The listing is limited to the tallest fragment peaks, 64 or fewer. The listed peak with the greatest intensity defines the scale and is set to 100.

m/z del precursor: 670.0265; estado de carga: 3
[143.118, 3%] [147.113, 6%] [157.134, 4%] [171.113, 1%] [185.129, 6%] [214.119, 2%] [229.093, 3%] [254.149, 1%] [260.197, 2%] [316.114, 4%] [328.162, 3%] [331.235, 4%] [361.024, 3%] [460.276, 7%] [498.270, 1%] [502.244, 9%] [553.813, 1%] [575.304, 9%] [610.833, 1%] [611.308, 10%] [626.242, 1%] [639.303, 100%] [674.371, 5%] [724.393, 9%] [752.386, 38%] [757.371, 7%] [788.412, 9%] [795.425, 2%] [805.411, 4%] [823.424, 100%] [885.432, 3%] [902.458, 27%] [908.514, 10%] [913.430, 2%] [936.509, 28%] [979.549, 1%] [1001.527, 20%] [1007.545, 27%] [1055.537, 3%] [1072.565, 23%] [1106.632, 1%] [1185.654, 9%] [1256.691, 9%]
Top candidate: MRVDHIAIAVNNVDEALK, probability 0.99
Modifications: none | Molecular formula: C86H146N26O27S | Calculated mass: 2007.0571 Da | Precursor error: +0.3 ppm | Explained intensity: 97% | Bond coverage: 14 of 17 | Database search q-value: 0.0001 | Protein's organism: Nitrososphaera viennensis | Precursor neutral mass: 2007.058 Da | Residues the ladder does not order: M1-D4
Interpreted peaks:
- internal-AV-CO, 143.118
- y1, 147.113
- internal-IA-CO, 157.134
- internal-AV, 171.113
- internal-IA, 185.129
- internal-VN, 214.119
- internal-NN, 229.093
- y2, 260.197
- internal-DEA, 316.114
- internal-VNN, 328.162
- y3, 331.235
- y4, 460.276
- b4, 502.244
- b10++, 553.813
- y5, 575.304
- b11++, 610.833
- a5, 611.308
- b5, 639.303
- y6, 674.371
- a6, 724.393
- b6, 752.386
- y7, 788.412
- a7, 795.425
- b7-H2O, 805.411
- b7, 823.424
- y8-NH3, 885.432
- y8, 902.458
- a8, 908.514
- b8, 936.509
- a9, 979.549
- y9, 1001.527
- b9, 1007.545
- y10-NH3, 1055.537
- y10, 1072.565
- y11, 1185.654
- y12, 1256.691

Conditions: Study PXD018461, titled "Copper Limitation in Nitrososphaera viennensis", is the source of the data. The sample comes from Nitrososphaera viennensis EN76. Recorded for this sample: strain: EN76; material: cells; treatment: copper limitation (TETA chelator); time: 13 days; extract: TRIzol protein extract. Digestion was done with trypsin. Recorded on Q Exactive Plus. Where isotope peaks gave a fragment's charge, it was converted to its singly charged m/z.